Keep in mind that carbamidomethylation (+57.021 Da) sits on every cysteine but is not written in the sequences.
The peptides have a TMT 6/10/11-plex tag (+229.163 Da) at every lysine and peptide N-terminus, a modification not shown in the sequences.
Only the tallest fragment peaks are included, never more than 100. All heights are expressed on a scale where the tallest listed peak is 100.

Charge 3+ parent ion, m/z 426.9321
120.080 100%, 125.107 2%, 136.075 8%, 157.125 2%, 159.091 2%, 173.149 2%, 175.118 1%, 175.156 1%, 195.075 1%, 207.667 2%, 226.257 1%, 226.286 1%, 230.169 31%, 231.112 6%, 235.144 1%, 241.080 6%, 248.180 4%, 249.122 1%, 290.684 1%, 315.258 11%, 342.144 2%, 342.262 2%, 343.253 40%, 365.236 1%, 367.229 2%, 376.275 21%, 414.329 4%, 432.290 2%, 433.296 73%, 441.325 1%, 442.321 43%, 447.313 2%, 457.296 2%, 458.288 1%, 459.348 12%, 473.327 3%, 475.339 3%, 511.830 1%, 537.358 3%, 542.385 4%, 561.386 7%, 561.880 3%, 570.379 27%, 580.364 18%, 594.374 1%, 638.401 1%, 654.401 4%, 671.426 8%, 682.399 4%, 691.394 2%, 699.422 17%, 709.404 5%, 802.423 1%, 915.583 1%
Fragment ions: y1 376.275; y2 433.296; y3 580.364; y3²⁺ 290.684; y4 709.404; b1 343.253; b2 442.321; b3 570.379; b4 699.422; y4-H2O 691.394; b4-NH3 682.399; a1 315.258; a2 414.329; a3 542.385; a4 671.426; imm(F) 120.080; intact tag 230.169
Leading candidate: IVQEFGK [high]
Mods: only the fixed ones; Calculated mass: 1277.7749 Da; Share of listed intensity explained: 81%; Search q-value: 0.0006; From protein: STAM-binding protein (STAMBP, O95630); Location: 181-187; Protein's organism: Homo sapiens; Precursor neutral mass: 1277.774 Da; Residues whose order the peaks leave open: none

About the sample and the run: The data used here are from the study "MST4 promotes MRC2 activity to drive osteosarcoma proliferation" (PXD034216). The sample originates from Homo sapiens. Conditions of this sample: strain: SaOS-2; material: osteosarcoma cells; tmt mix: MST4 overexpression and empty vector control, three replicates each. Digestion protease: trypsin. The mass spectrometer used was Orbitrap Fusion, with HCD as the fragmentation method.